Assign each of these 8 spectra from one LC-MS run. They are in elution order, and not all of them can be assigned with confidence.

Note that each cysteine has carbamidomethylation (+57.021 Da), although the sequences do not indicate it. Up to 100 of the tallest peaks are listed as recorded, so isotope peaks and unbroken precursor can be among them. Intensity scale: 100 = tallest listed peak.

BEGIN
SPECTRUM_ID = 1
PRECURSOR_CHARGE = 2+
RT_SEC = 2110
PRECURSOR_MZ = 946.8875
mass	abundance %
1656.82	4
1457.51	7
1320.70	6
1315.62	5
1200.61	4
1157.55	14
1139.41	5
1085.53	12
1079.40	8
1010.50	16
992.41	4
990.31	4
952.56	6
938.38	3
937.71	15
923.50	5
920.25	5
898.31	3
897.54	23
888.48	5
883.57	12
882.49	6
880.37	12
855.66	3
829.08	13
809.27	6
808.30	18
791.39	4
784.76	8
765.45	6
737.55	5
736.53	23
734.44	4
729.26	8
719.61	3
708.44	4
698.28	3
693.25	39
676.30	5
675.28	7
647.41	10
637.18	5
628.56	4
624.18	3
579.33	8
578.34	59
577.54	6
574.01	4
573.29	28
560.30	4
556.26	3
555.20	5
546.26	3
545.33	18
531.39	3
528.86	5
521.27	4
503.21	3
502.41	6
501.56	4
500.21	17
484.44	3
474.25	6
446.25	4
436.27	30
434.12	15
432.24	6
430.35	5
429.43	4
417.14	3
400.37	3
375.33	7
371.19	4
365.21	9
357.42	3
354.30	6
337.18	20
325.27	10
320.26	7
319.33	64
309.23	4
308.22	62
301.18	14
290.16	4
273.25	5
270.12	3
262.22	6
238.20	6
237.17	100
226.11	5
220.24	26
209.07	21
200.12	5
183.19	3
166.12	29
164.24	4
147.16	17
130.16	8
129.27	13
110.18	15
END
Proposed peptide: VHAQHYFSDDN[Deamidated]GSDGDK - very high
Mass error: -0.2 ppm | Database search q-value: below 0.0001 | Measured neutral mass: 1891.760 Da
Marked peaks: 110.18 imm. H, 129.27 y1-H2O, 147.16 y1, 209.07 a2, 237.17 b2, 262.22 y2, 290.16 b3-H2O, 301.18 y3-H2O, 308.22 b3, 319.33 y3, 417.14 y4-NH3, 434.12 y4, 436.27 b4, 521.27 y5, 545.33 a5, 560.30 y6-H2O, 573.29 b5, 578.34 y6, 579.33 y6 isotope, 675.28 y7-H2O, 693.25 y7, 708.44 a6, 736.53 b6, 737.55 b6 isotope, 791.39 y8-NH3, 808.30 y8, 809.27 y8 isotope, 829.08 y15 2+, 883.57 b7, 897.54 y16 2+, 923.50 y9, 937.71 precursor-H2O 2+, 952.56 b8-H2O, 992.41 y10-H2O, 1010.50 y10, 1085.53 b9, 1139.41 y11-H2O, 1157.55 y11, 1200.61 b10, 1315.62 b11, 1457.51 y13, 1656.82 y15

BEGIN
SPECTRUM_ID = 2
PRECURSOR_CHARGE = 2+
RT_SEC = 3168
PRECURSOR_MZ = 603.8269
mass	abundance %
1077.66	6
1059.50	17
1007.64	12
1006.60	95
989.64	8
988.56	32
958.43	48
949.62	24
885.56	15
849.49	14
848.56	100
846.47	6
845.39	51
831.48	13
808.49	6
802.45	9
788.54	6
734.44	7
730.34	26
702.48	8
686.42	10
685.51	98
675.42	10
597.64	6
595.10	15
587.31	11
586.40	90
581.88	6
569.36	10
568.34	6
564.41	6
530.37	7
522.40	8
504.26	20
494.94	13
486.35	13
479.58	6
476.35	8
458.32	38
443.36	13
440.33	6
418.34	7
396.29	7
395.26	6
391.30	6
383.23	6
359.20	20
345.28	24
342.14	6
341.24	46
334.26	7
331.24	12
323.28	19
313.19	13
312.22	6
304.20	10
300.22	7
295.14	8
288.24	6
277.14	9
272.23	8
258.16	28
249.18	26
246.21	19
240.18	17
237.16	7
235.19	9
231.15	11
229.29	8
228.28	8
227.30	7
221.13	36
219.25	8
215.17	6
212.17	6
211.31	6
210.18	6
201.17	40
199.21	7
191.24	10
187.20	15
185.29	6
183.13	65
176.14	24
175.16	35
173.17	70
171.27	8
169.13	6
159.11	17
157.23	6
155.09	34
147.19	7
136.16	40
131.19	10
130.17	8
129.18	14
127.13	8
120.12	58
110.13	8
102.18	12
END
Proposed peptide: [Acetyl]-SAGTYVQIVAR - high
Mass error: -1.0 ppm | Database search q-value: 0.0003 | Measured neutral mass: 1205.639 Da
Marked peaks: 102.18 a1, 136.16 imm. Y, 157.23 y1-H2O, 173.17 a2, 175.16 y1, 183.13 b2-H2O, 201.17 b2, 228.28 y2-H2O, 240.18 b3-H2O, 246.21 y2, 258.16 b3, 331.24 a4, 341.24 b4-H2O, 345.28 y3, 359.20 b4, 440.33 y4-H2O, 458.32 y4, 504.26 b5-H2O, 522.40 b5, 569.36 y5-NH3, 586.40 y5, 587.31 y5 isotope, 595.10 precursor-H2O 2+, 685.51 y6, 686.42 y6 isotope, 831.48 y7-NH3, 848.56 y7, 849.49 y7 isotope, 949.62 y8, 1006.60 y9, 1007.64 y9 isotope, 1077.66 y10

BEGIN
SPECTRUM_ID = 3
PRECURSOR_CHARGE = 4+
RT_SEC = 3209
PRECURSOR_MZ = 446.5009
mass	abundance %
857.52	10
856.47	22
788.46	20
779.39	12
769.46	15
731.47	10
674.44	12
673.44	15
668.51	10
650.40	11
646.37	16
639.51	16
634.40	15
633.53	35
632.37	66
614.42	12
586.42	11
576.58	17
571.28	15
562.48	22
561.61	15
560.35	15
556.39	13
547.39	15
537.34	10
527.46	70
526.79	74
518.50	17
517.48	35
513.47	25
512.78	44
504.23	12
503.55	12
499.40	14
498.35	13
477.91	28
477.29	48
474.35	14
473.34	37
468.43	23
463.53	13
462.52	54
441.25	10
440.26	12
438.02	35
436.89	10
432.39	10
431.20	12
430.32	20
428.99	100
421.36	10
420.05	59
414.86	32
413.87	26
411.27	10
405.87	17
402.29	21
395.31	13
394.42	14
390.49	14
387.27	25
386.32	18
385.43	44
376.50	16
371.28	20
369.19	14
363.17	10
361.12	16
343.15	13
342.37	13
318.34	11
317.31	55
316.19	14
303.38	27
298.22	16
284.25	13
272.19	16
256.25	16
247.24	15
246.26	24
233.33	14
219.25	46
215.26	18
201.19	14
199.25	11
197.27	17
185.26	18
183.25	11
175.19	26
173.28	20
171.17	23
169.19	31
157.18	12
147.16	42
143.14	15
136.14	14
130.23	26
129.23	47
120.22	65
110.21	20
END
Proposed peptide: RVFQTHSPVVDSIAVK - very high
Mass error: -2.4 ppm | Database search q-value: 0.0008 | Measured neutral mass: 1781.974 Da | Specificity: one end was not made by the enzyme
Marked peaks: 120.22 imm. F, 147.16 y1, 246.26 y2, 256.25 b2, 317.31 y3, 385.43 b6 2+, 428.99 b7 2+, 430.32 y4, 477.29 b8 2+, 517.48 y5, 526.79 b9 2+, 576.58 y11 2+ or b10 2+, 614.42 b5-H2O or y6-H2O, 632.37 y6 or b5, 731.47 y7, 769.46 b6 or b14 2+, 856.47 b7, 857.52 b7 isotope

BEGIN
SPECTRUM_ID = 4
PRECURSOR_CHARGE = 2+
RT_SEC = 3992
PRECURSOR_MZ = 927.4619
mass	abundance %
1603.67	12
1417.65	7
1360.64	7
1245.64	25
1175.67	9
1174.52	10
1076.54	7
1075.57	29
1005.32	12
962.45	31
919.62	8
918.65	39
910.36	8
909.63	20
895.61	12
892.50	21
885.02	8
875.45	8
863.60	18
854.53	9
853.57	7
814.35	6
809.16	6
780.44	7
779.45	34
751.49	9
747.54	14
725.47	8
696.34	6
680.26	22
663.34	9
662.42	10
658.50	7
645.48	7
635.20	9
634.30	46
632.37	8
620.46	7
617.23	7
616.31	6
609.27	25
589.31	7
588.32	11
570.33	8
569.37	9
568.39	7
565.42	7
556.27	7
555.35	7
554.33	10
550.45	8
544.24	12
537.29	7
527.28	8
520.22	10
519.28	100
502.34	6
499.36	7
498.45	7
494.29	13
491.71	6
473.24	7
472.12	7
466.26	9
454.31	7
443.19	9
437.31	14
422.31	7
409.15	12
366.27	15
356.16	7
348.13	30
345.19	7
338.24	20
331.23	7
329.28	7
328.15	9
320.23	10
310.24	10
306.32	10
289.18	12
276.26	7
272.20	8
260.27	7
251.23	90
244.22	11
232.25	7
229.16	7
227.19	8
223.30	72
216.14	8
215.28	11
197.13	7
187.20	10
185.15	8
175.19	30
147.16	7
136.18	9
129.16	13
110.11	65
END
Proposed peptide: HLDQDAVLSQLN[Deamidated]NVMR - high; else HLDQDAVLSQLNN[Deamidated]VMR - very low
Mass error: -0.5 ppm | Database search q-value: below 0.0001 | Measured neutral mass: 1852.909 Da
Marked peaks for the first candidate: 175.19 y1, 223.30 a2, 251.23 b2, 289.18 y2-NH3, 306.32 y2, 338.24 a3, 348.13 b3-H2O, 366.27 b3, 466.26 a4, 494.29 b4, 502.34 y4-NH3, 519.28 y4, 520.22 y4 isotope, 554.33 b10 2+, 609.27 b5, 616.31 y5-H2O, 617.23 y5-NH3, 634.30 y5, 635.20 y5 isotope, 662.42 b6-H2O, 680.26 b6, 747.54 y6, 751.49 a7, 779.45 b7, 780.44 b7 isotope, 875.45 y7, 892.50 b8, 918.65 precursor-H2O 2+, 962.45 y8, 1075.57 y9, 1076.54 y9 isotope, 1174.52 y10, 1175.67 y10 isotope, 1245.64 y11, 1360.64 y12, 1603.67 y14

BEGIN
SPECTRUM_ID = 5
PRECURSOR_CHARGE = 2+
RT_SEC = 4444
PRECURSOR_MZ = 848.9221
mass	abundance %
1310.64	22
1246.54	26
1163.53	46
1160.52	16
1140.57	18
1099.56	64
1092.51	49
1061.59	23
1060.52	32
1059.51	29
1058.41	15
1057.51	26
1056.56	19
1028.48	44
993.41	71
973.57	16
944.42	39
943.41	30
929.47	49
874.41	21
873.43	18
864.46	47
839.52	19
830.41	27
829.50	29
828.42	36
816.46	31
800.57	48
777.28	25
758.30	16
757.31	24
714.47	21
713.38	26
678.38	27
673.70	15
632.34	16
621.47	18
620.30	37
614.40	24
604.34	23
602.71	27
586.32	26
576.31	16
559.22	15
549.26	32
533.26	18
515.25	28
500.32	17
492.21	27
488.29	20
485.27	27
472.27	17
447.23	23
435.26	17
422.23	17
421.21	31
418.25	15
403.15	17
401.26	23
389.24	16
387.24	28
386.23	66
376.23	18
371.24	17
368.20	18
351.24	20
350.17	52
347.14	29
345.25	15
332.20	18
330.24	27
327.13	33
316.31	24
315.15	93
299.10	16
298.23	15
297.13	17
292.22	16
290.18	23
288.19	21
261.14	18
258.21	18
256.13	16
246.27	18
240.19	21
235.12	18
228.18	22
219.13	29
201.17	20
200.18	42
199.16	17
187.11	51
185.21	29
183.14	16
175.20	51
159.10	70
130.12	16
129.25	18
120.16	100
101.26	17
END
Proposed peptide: SVQAFAVESVENIM[Oxidation]R at M+1 - very high
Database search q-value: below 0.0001 | Measured neutral mass: 1695.830 Da (M+1 peak)
Marked peaks: 120.16 imm. F, 159.10 a2, 175.20 y1, 187.11 b2, 297.13 b3-H2O, 315.15 b3, 368.20 b4-H2O, 386.23 b4, 418.25 y3-NH3, 435.26 y3, 515.25 b5-H2O, 533.26 b5, 549.26 y4, 576.31 a6, 586.32 b6-H2O, 604.34 b6, 678.38 y5, 777.28 y6, 839.52 precursor-H2O 2+, 864.46 y7, 993.41 y8, 1092.51 y9, 1163.53 y10, 1310.64 y11

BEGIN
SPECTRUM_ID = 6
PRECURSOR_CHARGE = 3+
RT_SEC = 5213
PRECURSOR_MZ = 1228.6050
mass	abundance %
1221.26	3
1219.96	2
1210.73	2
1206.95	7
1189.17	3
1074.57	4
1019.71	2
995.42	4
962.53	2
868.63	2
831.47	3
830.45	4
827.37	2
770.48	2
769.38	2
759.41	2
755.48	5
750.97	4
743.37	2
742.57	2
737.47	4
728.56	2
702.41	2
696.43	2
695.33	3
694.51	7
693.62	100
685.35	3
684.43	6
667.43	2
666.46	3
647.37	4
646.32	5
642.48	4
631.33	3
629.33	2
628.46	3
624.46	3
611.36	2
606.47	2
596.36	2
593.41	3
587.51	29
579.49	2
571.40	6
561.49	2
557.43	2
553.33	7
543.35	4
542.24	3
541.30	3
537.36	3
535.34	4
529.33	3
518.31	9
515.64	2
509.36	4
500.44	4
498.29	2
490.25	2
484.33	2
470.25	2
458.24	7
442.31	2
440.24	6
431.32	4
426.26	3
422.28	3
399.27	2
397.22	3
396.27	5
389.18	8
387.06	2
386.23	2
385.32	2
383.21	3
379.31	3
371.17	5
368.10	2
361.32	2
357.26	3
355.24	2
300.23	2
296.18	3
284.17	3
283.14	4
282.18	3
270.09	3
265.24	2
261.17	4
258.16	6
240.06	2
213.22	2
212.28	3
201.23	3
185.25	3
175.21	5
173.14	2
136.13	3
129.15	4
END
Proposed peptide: NPALITM[Oxidation]FDRPTFSAGAVYIDPDVNISGTSPSRR at M+2 - low; else N[Deamidated]PALITM[Oxidation]FDRPTFSAGAVYIDPDVNISGTSPSRR at M+1 - very low; else NPALITM[Oxidation]FDRPTFSAGAVYIDPDVN[Deamidated]ISGTSPSRR at M+1 - very low; else TSSLSILAIAGVEPYQEKPGEEYM[Oxidation]NEAQLSHFK at M+1 - very low
Measured neutral mass: 3682.793 Da (M+2 peak)
Marked peaks for the first candidate: 136.13 imm. Y, 175.21 y1, 212.28 b2, 283.14 b3, 396.27 b4, 509.36 b5, 587.51 y11 2+, 693.62 y13 2+, 1074.57 y10

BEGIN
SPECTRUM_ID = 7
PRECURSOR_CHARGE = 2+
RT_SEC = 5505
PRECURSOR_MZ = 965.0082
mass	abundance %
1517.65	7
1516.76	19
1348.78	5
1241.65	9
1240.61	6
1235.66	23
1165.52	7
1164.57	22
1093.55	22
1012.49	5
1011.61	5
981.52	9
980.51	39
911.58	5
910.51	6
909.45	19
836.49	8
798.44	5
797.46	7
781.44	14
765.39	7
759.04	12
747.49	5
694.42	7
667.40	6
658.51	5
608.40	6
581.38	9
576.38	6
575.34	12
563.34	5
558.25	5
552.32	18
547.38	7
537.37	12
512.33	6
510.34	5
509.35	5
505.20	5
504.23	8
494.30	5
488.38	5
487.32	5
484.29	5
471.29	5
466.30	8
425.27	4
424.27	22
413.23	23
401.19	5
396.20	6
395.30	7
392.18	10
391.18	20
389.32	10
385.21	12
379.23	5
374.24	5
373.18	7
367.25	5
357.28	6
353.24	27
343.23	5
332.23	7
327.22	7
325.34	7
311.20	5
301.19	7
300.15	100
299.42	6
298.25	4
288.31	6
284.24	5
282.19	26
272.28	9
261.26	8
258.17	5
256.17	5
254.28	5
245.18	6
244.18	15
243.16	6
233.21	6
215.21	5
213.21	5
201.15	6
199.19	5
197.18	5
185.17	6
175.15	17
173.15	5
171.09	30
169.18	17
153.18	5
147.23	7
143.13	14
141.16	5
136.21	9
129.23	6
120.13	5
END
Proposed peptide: [Acetyl]-GAEIPALAALAQNDYTIR - moderate
Measured neutral mass: 1928.002 Da
Marked peaks: 136.21 imm. Y, 143.13 a2, 153.18 b2-H2O, 171.09 b2, 175.15 y1, 272.28 a3, 282.19 b3-H2O, 288.31 y2, 300.15 b3, 385.21 a4, 389.32 y3, 395.30 b4-H2O, 413.23 b4, 547.38 y9 2+, 552.32 y4, 563.34 b6-H2O, 581.38 b6, 667.40 y5, 694.42 b7, 747.49 b8-H2O, 759.04 y14 2+, 765.39 b8, 781.44 y6, 836.49 b9, 909.45 y7, 910.51 y7 isotope, 980.51 y8, 981.52 y8 isotope, 1093.55 y9, 1164.57 y10, 1165.52 y10 isotope, 1235.66 y11, 1348.78 y12, 1516.76 y14, 1517.65 y14 isotope

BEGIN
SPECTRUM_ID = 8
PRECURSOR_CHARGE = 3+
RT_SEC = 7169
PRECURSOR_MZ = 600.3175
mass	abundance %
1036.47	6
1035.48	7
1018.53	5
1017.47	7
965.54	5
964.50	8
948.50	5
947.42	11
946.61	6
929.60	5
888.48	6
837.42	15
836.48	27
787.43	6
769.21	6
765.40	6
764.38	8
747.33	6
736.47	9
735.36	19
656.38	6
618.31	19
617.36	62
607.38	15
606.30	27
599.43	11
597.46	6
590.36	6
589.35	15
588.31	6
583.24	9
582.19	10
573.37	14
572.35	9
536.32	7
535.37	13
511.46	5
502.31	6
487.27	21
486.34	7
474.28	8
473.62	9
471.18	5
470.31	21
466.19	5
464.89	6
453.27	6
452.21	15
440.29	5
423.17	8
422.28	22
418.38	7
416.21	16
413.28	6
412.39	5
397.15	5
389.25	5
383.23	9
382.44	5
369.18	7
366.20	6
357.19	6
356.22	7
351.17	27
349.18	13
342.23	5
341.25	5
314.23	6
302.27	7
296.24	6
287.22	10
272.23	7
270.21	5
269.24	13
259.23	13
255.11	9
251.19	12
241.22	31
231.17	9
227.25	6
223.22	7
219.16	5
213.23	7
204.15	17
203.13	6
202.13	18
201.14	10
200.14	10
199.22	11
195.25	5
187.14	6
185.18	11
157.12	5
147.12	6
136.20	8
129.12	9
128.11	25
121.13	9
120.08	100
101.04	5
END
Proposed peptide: [Acetyl]-LLSNFFAQTEALAFGK - high
Mass error: +0.3 ppm | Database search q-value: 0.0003 | Measured neutral mass: 1797.931 Da
Marked peaks: 120.08 imm. F, 128.11 a1, 147.12 y1, 187.14 y2-NH3, 204.15 y2, 241.22 a2, 251.19 b2-H2O, 269.24 b2, 351.17 y3, 356.22 b3, 422.28 y4, 423.17 y4 isotope, 452.21 b4-H2O, 470.31 b4, 471.18 b4 isotope, 535.37 y5, 589.35 y6-NH3 or a5, 606.30 y6, 617.36 b5, 618.31 b5 isotope, 735.36 y7, 764.38 b6, 836.48 y8, 837.42 y8 isotope, 964.50 y9, 965.54 y9 isotope, 1035.48 y10, 1036.47 y10 isotope

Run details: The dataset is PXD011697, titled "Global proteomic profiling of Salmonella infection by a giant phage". Biological source: Salmonella phage SPN3US. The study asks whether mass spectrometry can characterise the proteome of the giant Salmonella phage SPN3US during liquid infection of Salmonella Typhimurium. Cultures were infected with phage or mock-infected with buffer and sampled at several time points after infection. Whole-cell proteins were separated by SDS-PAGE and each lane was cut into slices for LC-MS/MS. Experimental condition: material: cells; medium: M9CA medium with glucose. Proteolysis was carried out with trypsin. Measured on Orbitrap Fusion Lumos. Fragment masses are of low resolution, good to about 0.5 m/z.